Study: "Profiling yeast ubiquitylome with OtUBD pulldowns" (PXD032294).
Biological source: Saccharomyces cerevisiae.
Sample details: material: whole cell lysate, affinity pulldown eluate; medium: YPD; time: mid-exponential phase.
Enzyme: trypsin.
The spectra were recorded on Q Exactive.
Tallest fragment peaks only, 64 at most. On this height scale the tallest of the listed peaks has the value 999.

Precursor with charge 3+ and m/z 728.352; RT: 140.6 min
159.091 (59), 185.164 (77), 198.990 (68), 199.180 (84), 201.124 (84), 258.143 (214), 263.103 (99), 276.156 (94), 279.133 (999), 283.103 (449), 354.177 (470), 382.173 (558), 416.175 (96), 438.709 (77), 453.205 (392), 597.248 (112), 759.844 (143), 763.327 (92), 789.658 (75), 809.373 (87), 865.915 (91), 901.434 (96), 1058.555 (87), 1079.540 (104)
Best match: (-17.03)-QGNVALVWENLRGDEQDEK (0.90)
PTMs: cyclisation to pyroglutamate on the N-terminus; Elemental formula: C93H143N27O34; Calculated mass: 2182.0291 Da; Matched intensity: 56%; Cleavages seen: 6 of 18; Protein match: Vacuolar import and degradation protein 27 (VID27, P40157); Residues: 114-132; Order taken from the database: Q1-N3, W8-D17, E18-K19
Peaks accounted for:
159.091 59 immonium W
185.164 77 ?
198.990 68 ?
199.180 84 ?
201.124 84 ?
258.143 214 y2-H2O
263.103 99 ?
276.156 94 y2
279.133 999 ?
283.103 449 b3
354.177 470 a4
382.173 558 b4
416.175 96 ?
438.709 77 ?
453.205 392 b5
597.248 112 ?
759.844 143 y12++
763.327 92 ?
789.658 75 ?
809.373 87 y13++
865.915 91 y14++
901.434 96 y15++
1058.555 87 ?
1079.540 104 ?